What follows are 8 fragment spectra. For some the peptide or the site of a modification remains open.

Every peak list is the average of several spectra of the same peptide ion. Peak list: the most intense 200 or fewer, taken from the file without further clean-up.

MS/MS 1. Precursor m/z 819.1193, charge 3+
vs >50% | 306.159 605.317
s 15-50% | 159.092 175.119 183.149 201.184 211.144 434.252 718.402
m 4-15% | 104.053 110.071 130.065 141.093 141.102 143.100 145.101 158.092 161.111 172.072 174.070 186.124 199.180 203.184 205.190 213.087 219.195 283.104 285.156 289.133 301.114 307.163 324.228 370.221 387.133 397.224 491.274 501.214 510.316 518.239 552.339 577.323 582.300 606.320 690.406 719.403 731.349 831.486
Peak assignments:
175.119	y1 +R
306.159	y2 +M
518.239	y4 +PD
434.252	b1 +[iTRAQ8plex]-E
491.274	b2 +G
605.317	b3 +N
718.402	b4 +L
831.486	b5 +I
158.092	y1-NH3
289.133	y2-NH3
501.214	y4-NH3
577.323	a3
690.406	a4
172.072	GN internal
183.149	PL-CO internal
211.144	PL internal
213.087	PD internal
285.156	GNL internal
324.228	PLL internal
370.221	NVR internal
397.224	IWP internal
552.339	PLLLD internal
104.053	immonium M
159.092	immonium W
307.163	y2+i
606.320	b3+i
719.403	b4+i
Candidate: [iTRAQ8plex]-EGNLIWPLLLDNVRPDMR
Estimated probability: 90%
Intensity explained: 75% | Order not shown by the fragments: W6-R14, P15-D16

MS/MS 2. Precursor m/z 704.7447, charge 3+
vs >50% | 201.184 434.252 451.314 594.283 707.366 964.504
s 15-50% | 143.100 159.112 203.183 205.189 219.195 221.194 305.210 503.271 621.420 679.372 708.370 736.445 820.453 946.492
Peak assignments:
451.314	y1 +K[iTRAQ8plex]
621.420	y3 +GL
736.445	y4 +D
434.252	b1 +[iTRAQ8plex]-E
594.283	b2 +C[Carbamidomethyl]
707.366	b3 +I
820.453	b4 +L
964.504	b6 +SG
946.492	b6-H2O
679.372	a3
305.210	intact tag
708.370	b3+i
Candidate: [iTRAQ8plex]-EC[Carbamidomethyl]ILSGLLSVDGLK[iTRAQ8plex]
Estimated probability: 99%
Intensity explained: 68% | Order not shown by the fragments: S5-G6, L7-V10, G12-L13

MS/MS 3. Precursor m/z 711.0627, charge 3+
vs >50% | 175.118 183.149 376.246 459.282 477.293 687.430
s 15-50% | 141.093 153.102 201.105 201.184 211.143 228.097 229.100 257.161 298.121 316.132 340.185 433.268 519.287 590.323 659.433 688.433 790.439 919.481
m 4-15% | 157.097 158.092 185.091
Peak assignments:
175.118	y1 +R
519.287	y5
590.323	y6 +A
790.439	y8 +SL
919.481	y9 +E
376.246	b1 +[iTRAQ8plex]-A
477.293	b2 +T
687.430	b4 +PL
158.092	y1-NH3
257.161	y2-NH3
459.282	b2-H2O
659.433	a4
157.097	SP-CO internal
183.149	PL-CO internal
185.091	SP internal
201.105	PM-CO internal
211.143	PL internal
229.100	PM internal
298.121	PMS-H2O internal
316.132	PMS internal
340.185	PLE internal
688.433	b4+i
Candidate: [iTRAQ8plex]-ATPLPMSPLESLASSAVR
Estimated probability: 90%
Intensity explained: 89% | Order not shown by the fragments: P3-L4, P5-L9, S11-L12, S14-V17

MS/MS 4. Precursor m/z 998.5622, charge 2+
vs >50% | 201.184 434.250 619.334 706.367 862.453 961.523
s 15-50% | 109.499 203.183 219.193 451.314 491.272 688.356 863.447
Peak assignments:
451.314	y1 +K[iTRAQ8plex]
434.250	b1 +[iTRAQ8plex]-E
491.272	b2 +G
619.334	b3 +Q
706.367	b4 +S
862.453	b6 +VG
961.523	b7 +V
688.356	b4-H2O
863.447	b6+i
Candidate: [iTRAQ8plex]-EGQSVGVIADGIDK[iTRAQ8plex]
Estimated probability: 99%
Intensity explained: 74% | Order not shown by the fragments: V5-G6, I8-D13

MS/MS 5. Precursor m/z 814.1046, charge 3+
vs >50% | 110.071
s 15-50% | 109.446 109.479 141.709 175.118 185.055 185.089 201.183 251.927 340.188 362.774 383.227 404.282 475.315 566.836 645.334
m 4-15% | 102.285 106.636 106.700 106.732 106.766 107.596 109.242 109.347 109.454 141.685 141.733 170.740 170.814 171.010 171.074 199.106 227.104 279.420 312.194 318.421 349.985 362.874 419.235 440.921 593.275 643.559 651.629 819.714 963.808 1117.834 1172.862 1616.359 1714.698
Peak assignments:
175.118	y1 +R
419.235	y3 +LM
645.334	y5 +PE
404.282	b1 +[iTRAQ8plex]-V
475.315	b2 +A
312.194	PTL internal
340.188	IPE internal
383.227	PTLA internal
110.071	immonium H
Candidate: [iTRAQ8plex]-VAVQMNDTHPTLAIPELMR
Estimated probability: 90%
Intensity explained: 36% | Order not shown by the fragments: V3-I14, P15-E16, L17-M18

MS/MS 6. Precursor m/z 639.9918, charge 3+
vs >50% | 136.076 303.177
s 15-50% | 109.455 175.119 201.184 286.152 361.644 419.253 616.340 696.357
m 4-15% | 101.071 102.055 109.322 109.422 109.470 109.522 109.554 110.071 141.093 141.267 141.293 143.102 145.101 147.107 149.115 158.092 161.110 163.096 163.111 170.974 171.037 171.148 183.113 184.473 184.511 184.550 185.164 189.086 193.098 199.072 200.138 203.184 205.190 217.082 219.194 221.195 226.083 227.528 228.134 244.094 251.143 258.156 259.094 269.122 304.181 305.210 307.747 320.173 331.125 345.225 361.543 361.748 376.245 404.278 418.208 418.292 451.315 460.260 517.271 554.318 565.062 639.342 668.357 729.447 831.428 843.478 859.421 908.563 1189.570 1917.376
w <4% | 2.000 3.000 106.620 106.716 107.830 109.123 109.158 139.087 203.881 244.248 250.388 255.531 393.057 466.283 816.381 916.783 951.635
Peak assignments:
175.119	y1 +R
303.177	y2 +Q
418.208	y3 +D
517.271	y4 +V
616.340	y5 +V
729.447	y6 +I
843.478	y7 +N
419.253	b1 +[iTRAQ8plex]-N
696.357	b4 +YGG
859.421	b5 +Y
1189.570	b8 +SEN
158.092	y1-NH3
286.152	y2-NH3
554.318	a2
831.428	a5
189.086	SE-CO internal
199.072	SE-H2O internal
200.138	NI-CO internal
217.082	SE internal
226.083	EN-H2O internal
228.134	NI internal
244.094	EN internal
331.125	SEN internal
101.071	immonium Q
102.055	immonium E
136.076	immonium Y
305.210	intact tag
304.181	y2+i
Candidate: [iTRAQ8plex]-NYGGYSENIVVDQR
Estimated probability: 99%
Intensity explained: 52% | Order not shown by the fragments: Y2-G4, S6-E7

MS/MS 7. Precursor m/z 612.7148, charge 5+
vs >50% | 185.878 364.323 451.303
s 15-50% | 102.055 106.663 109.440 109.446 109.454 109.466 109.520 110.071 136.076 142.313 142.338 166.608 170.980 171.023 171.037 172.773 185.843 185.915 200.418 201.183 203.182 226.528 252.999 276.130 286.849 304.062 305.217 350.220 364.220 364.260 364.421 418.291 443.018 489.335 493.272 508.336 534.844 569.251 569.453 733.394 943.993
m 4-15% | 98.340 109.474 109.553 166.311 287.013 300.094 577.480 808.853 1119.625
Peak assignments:
451.303	y1 +K[iTRAQ8plex]
508.336	y2 +G
418.291	b1 +[iTRAQ8plex]-I
489.335	b2 +A
733.394	b4 +ED
102.055	immonium E
110.071	immonium H
Candidate: [iTRAQ8plex]-IAEDPEEQDAESVLVLHC[Carbamidomethyl]PDGK[iTRAQ8plex]
Estimated probability: 60%

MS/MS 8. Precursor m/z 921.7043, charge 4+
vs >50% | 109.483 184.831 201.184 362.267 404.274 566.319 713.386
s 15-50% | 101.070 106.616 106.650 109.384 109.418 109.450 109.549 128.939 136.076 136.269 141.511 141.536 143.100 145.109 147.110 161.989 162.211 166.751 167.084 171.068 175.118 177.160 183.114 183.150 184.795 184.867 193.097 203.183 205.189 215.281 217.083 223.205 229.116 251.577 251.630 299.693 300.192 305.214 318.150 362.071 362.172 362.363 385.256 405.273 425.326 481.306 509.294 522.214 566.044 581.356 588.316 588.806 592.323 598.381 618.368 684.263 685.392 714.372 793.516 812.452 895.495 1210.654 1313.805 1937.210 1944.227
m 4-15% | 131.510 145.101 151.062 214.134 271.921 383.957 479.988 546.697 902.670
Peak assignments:
175.118	y1 +R
385.256	y3 +PL
598.381	y5 +GR
299.693	y5²⁺
588.316	y10²⁺
509.294	b2 +[iTRAQ8plex]-GF
566.319	b3 +G
713.386	b4 +F
812.452	b5 +V
581.356	y5-NH3
895.495	b6-H2O
481.306	a2
685.392	a4
101.070	immonium Q
136.076	immonium Y
305.214	intact tag
300.192	y5²⁺+i
Candidate: [iTRAQ8plex]-GFGFVTM[Oxidation]SSVSEVEAAAQQFN[Deamidated]GYELDGRPLR
Estimated probability: 80%
Alternatives: [iTRAQ8plex]-GFGFVTM[Oxidation]SSVSEVEAAAQ[Deamidated]QFNGYELDGRPLR, 5%; [iTRAQ8plex]-GFGFVTM[Oxidation]SSVSEVEAAAQQ[Deamidated]FNGYELDGRPLR, 5%
Positional isomers that this scan does not fully resolve.

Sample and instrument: Origin (species): Arabidopsis thaliana. Peptide fragmentation: HCD.